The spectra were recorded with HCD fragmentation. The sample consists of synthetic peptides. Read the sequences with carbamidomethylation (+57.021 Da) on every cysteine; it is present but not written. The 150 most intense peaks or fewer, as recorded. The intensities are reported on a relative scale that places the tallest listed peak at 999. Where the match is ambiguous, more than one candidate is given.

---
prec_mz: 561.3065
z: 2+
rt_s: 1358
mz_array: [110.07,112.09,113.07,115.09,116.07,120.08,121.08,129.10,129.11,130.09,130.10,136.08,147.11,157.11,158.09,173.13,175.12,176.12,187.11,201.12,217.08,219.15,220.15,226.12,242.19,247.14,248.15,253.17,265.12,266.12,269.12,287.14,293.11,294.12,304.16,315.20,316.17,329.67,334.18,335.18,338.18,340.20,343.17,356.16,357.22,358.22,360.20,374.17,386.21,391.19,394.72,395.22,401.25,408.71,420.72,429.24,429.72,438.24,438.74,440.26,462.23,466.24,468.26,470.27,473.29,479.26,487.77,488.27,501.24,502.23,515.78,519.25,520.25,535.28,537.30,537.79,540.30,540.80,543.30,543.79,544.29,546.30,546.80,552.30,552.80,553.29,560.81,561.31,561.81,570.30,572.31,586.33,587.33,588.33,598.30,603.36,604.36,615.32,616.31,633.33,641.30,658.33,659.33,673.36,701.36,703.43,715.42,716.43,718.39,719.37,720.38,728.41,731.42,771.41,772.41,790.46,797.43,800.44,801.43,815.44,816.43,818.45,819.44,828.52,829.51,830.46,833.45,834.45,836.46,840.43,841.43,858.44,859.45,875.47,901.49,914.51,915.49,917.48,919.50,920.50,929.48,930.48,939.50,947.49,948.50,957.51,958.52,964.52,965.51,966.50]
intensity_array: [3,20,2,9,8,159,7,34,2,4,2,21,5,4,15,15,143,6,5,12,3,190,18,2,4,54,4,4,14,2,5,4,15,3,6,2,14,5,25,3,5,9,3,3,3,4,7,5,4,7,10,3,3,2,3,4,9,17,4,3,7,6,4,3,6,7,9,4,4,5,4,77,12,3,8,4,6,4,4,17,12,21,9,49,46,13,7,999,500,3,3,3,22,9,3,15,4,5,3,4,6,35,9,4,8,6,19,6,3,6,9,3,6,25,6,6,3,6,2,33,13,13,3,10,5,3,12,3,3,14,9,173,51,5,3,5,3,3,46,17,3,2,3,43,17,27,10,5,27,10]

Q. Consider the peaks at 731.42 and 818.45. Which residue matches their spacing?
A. The two peaks differ by 87.03; this matches serine (S), residue mass 87.03.

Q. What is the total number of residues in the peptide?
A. Peptide length = 10 residues.

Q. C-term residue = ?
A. Arginine (R).

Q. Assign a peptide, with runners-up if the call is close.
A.
1. FVSLRGASER: 0.99

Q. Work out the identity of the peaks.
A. 112.09 (imm. R-NH3) | 120.08 (imm. F) | 121.08 (imm. F iso1) | 129.11 (imm. R) | 157.11 (y1-H2O) | 158.09 (y1-NH3) | 173.13 (int(SL-CO)) | 175.12 (y1) | 176.12 (y1 iso1) | 187.11 (int(VS)) | 201.12 (int(SL)) | 217.08 (int(SE)) | 219.15 (a2) | 220.15 (a2 iso1) | 247.14 (b2) | 248.15 (b2 iso1) | 287.14 (y2-NH3) | 304.16 (y2) | 316.17 (b3-H2O) | 329.67 (y6-NH3++) | 334.18 (b3) | 335.18 (b3 iso1) | 338.18 (y6++) | 357.22 (int(SLR)) | 374.17 (y3-NH3) | 386.21 (y7-NH3++) | 391.19 (y3) | 394.72 (y7++) | 395.22 (y7++ iso1) | 429.72 (y8-NH3++) | 438.24 (y8++) | 438.74 (y8++ iso1) | 462.23 (y4) | 479.26 (y9-NH3++) | 487.77 (y9++) | 488.27 (y9++ iso1) | 501.24 (y5-H2O) | 502.23 (y5-NH3) | 519.25 (y5) | 520.25 (y5 iso1) | 552.30 (precursor-H2O++) | 552.80 (precursor-H2O++ iso1) | 553.29 (precursor-H2O++ iso2) | 561.31 (precursor++) | 561.81 (precursor++ iso1) | 586.33 (b5-NH3) | 603.36 (b5) | 604.36 (b5 iso1) | 658.33 (y6-NH3) | 659.33 (y6-NH3 iso1) | 703.43 (a7) | 731.42 (b7) | 771.41 (y7-NH3) | 772.41 (y7-NH3 iso1) | 790.46 (a8) | 800.44 (b8-H2O) | 801.43 (b8-NH3) | 818.45 (b8) | 858.44 (y8-NH3) | 859.45 (y8-NH3 iso1) | 875.47 (y8) | 919.50 (a9) | 920.50 (a9 iso1) | 929.48 (b9-H2O) | 930.48 (b9-H2O iso1) | 947.49 (b9) | 948.50 (b9 iso1) | 957.51 (y9-NH3) | 958.52 (y9-NH3 iso1)

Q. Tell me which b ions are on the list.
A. b2, b3, b5, b7, b8 and b9.